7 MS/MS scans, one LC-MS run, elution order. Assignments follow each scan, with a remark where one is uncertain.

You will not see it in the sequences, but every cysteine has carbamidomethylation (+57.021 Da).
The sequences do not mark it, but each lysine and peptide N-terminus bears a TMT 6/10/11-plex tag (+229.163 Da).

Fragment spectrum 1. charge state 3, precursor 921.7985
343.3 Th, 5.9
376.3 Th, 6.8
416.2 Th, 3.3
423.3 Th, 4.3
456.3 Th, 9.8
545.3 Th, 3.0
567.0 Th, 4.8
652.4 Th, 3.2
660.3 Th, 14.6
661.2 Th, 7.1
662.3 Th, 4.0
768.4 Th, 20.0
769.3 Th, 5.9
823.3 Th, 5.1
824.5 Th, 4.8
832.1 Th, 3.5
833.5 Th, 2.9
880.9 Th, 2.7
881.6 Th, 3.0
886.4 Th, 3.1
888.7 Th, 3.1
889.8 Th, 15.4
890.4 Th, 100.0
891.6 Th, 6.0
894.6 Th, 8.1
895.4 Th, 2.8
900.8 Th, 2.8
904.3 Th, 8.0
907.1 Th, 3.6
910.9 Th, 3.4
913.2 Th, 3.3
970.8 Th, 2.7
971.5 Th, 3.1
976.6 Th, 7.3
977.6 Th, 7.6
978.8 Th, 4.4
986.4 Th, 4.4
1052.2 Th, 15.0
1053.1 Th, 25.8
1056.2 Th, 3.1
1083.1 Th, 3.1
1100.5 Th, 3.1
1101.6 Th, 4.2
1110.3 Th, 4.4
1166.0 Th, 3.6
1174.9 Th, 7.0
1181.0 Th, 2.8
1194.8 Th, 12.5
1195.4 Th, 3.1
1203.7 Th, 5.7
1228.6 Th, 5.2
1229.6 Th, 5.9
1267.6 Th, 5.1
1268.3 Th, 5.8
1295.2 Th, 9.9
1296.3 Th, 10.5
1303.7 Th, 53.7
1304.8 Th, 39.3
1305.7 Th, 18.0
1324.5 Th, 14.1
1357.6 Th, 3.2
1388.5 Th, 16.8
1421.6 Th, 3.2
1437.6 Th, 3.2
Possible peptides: {"GEEDYYLELCERPVQFEK picked at isotope +1": "almost certain"}
Molecular formula: C118[13C]8H190N26[15N]2O39S | Monoisotopic mass: 2761.3675 Da | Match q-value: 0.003 | Residues whose order the peaks leave open: G1-E2, L7-E8, C10-R12, P13-Q15, F16-E17
Fragment ions:
ion	m/z
y1	376.3
y3	652.4
y6	976.6
y9	1421.6
y10^2	768.4
y13^2	970.8
y14^2	1052.2
b2	416.2
b3	545.3
b4	660.3
b5	823.3
b6	986.4
b8	1228.6
b15^2	1056.2
b4 13C	661.2

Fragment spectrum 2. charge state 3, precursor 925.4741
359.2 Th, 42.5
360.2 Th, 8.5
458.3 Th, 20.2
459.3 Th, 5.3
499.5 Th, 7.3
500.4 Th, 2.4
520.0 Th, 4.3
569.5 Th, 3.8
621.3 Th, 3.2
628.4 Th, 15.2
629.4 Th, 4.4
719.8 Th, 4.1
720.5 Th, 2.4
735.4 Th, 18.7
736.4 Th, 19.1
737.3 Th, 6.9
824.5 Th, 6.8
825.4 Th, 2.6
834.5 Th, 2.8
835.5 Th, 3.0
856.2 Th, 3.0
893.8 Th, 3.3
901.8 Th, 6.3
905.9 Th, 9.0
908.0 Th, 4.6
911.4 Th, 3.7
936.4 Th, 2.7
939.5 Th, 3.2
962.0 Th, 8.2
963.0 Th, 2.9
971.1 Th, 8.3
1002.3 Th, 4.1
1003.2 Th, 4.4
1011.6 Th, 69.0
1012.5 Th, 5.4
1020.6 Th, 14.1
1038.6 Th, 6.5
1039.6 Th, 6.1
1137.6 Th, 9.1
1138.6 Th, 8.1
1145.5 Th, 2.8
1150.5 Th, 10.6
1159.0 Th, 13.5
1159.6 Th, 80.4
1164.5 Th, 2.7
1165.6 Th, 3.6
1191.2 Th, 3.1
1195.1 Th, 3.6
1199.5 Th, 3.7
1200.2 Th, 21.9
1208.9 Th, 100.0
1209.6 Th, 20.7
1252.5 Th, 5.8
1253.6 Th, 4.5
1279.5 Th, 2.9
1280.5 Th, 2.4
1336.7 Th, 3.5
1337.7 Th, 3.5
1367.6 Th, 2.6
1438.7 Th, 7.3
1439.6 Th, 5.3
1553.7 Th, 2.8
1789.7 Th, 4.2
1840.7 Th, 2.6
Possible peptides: {"GLVEPVDVVDN[+0.9840]ADGTQTVNYVPSR": "highly likely"}
Molecular formula: C117[13C]4H193N30[15N]O43 | Monoisotopic mass: 2773.3973 Da | Residues whose order the peaks leave open: G1-V3, P5-V6, T15-T17, P22-R24
Fragment ions:
ion	m/z
y3	359.2
y4	458.3
y5	621.3
y6	735.4
y7	834.5
y10	1164.5
y12	1336.7
b3	499.5
b4	628.4
b6	824.5
b7	939.5
b8	1038.6
b9	1137.6
b10	1252.5
b11	1367.6
b12	1438.7
b12^2	719.8
b13	1553.7
b17^2	971.1
b20^2	1159.0
b21^2	1208.9
b17-H2O^2	962.0
b18-H2O^2	1011.6
b8-H2O or b18^2	1020.6
b20-H2O^2 or b20-NH3^2	1150.5
y3 13C	360.2
y4 13C	459.3
b3 13C	500.4
b4 13C	629.4
b6 13C	825.4
b10 13C	1253.6
y12 13C	1337.7
b12 13C	1439.6

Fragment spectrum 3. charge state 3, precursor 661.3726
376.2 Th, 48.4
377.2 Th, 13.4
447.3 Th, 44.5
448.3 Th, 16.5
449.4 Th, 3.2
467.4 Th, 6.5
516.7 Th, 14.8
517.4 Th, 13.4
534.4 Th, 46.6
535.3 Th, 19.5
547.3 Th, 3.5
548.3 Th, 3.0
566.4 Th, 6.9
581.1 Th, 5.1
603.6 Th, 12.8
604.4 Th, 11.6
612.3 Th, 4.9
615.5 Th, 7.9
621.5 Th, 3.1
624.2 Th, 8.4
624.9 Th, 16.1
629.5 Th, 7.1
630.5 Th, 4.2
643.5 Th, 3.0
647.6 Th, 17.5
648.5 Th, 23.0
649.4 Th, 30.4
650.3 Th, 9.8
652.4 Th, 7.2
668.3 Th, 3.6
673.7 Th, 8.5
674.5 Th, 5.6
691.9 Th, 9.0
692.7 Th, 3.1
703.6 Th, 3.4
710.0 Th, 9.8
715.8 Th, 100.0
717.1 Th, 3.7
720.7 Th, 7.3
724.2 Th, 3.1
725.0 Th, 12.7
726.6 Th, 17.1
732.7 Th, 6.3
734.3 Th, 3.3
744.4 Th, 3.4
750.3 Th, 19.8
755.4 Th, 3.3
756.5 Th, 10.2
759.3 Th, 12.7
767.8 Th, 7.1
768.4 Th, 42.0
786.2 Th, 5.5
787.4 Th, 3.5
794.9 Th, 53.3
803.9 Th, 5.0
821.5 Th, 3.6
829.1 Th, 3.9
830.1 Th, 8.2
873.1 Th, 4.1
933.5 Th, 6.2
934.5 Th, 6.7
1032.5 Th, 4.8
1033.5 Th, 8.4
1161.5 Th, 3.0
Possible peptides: {"DN[+0.9840]VDLFVQSSLSAK": "about even", "DNVDLFVQSSLSAK picked at isotope +1": "less likely", "DNVDLFVQ[+0.9840]SSLSAK": "less likely"}
Deamidation and a 13C precursor both add about 1 Da.
Fragment ions under the best match:
ion	m/z
y1	376.2
y2	447.3
y3	534.4
y4	647.6
y5	734.3
y6	821.5
b6	934.5
b7	1033.5
b8	1161.5
b9^2	624.9
b11^2	725.0
b12^2	768.4
b13^2	803.9
y4-H2O	629.5
b11-H2O^2	715.8
b13-H2O^2	794.9
b7^2 or y3-NH3	517.4
y1 13C	377.2
y2 13C	448.3
y3 13C	535.3

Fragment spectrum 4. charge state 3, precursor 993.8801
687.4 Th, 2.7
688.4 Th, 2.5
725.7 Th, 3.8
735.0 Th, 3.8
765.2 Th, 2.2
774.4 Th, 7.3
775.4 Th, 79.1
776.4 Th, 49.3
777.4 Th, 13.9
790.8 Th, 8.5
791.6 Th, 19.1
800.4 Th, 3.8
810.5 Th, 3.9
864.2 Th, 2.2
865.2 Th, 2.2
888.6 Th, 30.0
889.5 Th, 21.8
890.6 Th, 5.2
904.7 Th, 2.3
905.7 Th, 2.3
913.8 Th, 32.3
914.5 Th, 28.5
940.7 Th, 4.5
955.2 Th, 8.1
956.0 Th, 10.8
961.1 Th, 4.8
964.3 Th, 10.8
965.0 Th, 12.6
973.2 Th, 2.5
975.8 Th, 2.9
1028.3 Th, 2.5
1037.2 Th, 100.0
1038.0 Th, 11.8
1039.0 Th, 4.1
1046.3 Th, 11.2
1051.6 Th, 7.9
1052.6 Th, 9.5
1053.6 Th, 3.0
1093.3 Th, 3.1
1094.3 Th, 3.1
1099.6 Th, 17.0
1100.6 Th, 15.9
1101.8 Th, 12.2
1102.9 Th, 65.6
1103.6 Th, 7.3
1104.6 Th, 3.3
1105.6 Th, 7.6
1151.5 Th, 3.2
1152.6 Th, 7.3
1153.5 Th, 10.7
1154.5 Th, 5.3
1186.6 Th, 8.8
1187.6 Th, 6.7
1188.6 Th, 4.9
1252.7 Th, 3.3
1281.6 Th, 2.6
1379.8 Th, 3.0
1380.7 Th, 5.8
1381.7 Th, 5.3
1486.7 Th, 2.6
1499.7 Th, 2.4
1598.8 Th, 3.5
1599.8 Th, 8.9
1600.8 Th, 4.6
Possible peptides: {"DLTQSPEVSPTTIQVTYLPSSQK picked at isotope +2": "highly likely"}
Molecular formula: C126[13C]8H219N29[15N]2O44 | Monoisotopic mass: 2976.6061 Da | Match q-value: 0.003 | Residues whose order the peaks leave open: D1-Q4, P6-V8, P10-I13, Q14-V15, P19-K23
Fragment ions:
ion	m/z
y5	775.4
y6	888.6
y7	1051.6
y8	1152.6
y10	1379.8
y18^2	1102.9
b4	687.4
b5	774.4
b8	1099.6
b9	1186.6
b13	1598.8
b15^2	913.8
b16^2	964.3
b16-H2O^2	955.2
y5 13C	776.4
y6 13C	889.5
b9 13C	1187.6

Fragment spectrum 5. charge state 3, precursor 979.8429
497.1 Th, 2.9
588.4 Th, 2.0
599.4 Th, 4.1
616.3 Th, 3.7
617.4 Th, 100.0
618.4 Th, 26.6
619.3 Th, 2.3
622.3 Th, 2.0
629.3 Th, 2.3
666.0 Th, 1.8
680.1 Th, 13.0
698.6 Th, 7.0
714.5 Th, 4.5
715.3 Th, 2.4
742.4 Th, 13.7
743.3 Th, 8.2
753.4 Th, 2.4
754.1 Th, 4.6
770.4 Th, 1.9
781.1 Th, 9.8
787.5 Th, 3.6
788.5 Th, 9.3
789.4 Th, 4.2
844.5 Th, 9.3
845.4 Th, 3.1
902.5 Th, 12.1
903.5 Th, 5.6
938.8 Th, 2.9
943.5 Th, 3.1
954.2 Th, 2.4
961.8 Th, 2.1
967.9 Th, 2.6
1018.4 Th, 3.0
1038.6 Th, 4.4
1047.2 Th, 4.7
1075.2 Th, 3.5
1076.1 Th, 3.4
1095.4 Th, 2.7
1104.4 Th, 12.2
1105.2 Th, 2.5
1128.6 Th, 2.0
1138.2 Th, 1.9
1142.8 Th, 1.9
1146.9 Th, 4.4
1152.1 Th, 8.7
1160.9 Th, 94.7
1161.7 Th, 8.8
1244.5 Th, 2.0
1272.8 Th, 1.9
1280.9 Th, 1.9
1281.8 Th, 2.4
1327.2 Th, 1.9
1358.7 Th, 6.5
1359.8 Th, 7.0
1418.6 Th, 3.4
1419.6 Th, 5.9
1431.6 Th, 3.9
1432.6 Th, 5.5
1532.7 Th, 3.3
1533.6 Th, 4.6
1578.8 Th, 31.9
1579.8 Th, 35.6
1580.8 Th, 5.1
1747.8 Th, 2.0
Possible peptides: {"SISASINPEDSTFPACSVGGIPGSK picked at isotope +1": "highly likely"}
Molecular formula: C121[13C]8H208N30[15N]2O43S | Monoisotopic mass: 2935.5003 Da | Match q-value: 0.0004 | Residues whose order the peaks leave open: S1-A4, S5-I6, P8-E9, D10-T12, P14-C16, P22-K25
Fragment ions:
ion	m/z
y4	617.4
y6	787.5
y7	844.5
y8	943.5
y12	1358.7
y12^2	680.1
y13^2	753.4
y19^2	1075.2
b4	588.4
b6	788.5
b7	902.5
b9	1128.6
b12	1431.6
b13	1578.8
b16^2	954.2
b18^2	1047.2
b20^2	1104.4
b21^2	1160.9
y4-H2O	599.4
b13-H2O^2	781.1
y4 13C	618.4
b6 13C	789.4
y7 13C	845.4
b7 13C	903.5
y12 13C	1359.8
b13 13C	1579.8

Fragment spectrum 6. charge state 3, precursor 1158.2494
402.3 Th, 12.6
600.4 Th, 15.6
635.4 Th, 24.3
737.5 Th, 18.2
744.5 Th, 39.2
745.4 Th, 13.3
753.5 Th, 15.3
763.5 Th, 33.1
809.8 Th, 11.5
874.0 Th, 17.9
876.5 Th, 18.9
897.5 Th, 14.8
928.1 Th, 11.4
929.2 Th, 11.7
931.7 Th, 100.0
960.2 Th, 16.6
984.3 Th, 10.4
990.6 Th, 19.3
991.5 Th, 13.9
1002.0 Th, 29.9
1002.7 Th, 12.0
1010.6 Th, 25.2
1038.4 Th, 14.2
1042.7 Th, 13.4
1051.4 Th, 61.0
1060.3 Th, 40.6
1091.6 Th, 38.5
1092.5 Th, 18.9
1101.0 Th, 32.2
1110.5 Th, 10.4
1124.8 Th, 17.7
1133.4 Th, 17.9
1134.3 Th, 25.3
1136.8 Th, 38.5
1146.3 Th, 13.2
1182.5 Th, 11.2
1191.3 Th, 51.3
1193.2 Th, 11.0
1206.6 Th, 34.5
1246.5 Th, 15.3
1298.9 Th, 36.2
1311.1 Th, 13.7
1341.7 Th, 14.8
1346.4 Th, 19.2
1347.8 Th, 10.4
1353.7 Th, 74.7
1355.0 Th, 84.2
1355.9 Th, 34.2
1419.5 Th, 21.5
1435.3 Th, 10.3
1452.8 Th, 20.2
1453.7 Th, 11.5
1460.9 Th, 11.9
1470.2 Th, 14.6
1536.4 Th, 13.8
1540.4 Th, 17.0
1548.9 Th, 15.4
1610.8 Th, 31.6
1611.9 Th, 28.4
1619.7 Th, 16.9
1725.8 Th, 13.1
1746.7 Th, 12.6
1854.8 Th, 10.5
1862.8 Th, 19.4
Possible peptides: {"GDVVHCWYTGTLQDGTVFDTNIQTSAK picked at isotope +1": "almost certain"}
Molecular formula: C147[13C]8H237N37[15N]2O49S | Monoisotopic mass: 3470.7182 Da | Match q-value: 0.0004 | Residues whose order the peaks leave open: G1-D2, W7-Y8, T9-T11, T24-A26
Fragment ions:
ion	m/z
y4	635.4
y5	763.5
y6	876.5
y7	990.6
y8	1091.6
y9	1206.6
y10	1353.7
y11	1452.8
y13	1610.8
y14	1725.8
y16^2	984.3
b2	402.3
b4	600.4
b5	737.5
b6	897.5
b8	1246.5
b11^2	753.5
b12^2	809.8
b13^2	874.0
b14^2	931.7
b15^2	960.2
b16^2	1010.6
b17^2	1060.3
b18^2	1133.4
b19^2	1191.3
b21^2	1298.9
b22^2	1355.0
b23^2	1419.5
b26^2	1548.9
b22-H2O^2	1346.4
b24-H2O^2	1460.9
b16-NH3^2 or b16-H2O^2	1002.0
b17-H2O^2 or b17-NH3^2	1051.4
b19-NH3^2 or b19-H2O^2	1182.5
y7 13C	991.5
y8 13C	1092.5
y11 13C	1453.7
y13 13C	1611.9

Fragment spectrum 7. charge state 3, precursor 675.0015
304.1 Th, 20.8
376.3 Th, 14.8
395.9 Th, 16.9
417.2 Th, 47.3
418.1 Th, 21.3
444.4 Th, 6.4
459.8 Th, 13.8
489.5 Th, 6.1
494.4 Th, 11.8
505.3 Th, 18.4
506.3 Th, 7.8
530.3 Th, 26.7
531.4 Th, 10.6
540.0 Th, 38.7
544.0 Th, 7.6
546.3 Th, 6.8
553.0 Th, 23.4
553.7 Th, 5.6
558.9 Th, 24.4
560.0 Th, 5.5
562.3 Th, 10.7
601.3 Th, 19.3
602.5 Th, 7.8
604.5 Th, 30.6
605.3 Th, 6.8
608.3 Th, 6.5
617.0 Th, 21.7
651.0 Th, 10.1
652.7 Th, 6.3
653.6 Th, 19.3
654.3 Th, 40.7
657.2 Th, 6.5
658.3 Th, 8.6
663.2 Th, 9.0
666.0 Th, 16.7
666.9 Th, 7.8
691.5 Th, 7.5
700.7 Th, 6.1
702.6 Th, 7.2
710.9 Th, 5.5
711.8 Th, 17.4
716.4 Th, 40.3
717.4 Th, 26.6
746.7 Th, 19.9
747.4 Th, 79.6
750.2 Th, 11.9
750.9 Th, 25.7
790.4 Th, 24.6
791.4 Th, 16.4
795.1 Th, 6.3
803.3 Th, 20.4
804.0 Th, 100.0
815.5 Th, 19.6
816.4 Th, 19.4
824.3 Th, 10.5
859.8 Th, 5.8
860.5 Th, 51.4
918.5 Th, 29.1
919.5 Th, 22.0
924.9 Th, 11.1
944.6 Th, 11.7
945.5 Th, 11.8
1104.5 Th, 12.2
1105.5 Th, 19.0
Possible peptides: {"NSMDIQCEVDALLER picked at isotope +1": "almost certain"}
Molecular formula: C80[13C]4H141N22[15N]O30S2 | Monoisotopic mass: 2020.9761 Da | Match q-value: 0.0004 | Residues whose order the peaks leave open: N1-M3, D4-I5
Fragment ions:
ion	m/z
y2	304.1
y3	417.2
y4	530.3
y5	601.3
y6	716.4
y7	815.5
y8	944.6
y9	1104.5
y9^2	553.0
y10^2	617.0
b3	562.3
b5	790.4
b6	918.5
b7^2	540.0
b8^2	604.5
b10^2	711.8
b11^2	746.7
b12^2	803.3
b13^2	859.8
b14^2	924.9
y4 13C	531.4
y5 13C	602.5

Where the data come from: The biological material was derived from Homo sapiens. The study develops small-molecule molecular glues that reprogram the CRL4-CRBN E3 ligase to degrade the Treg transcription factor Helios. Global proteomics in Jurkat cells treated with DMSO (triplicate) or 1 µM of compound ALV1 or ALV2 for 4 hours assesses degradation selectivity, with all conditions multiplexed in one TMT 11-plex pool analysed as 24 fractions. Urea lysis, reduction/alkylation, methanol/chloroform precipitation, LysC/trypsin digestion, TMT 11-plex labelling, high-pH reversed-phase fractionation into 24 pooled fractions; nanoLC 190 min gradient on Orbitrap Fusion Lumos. Conditions of this sample: run type: fraction series; strain: Jurkat; material: cells; health: T-cell acute lymphoblastic leukemia cell line; time: 4 hours; tmt channels: vehicle (DMSO) x3, ALV1 1 µM, ALV2 1 µM; fraction: 3. Cleaved with trypsin. MS/MS on Orbitrap Fusion Lumos, fragmentation by CID. MS2 resolution: low (0.5 m/z tolerance).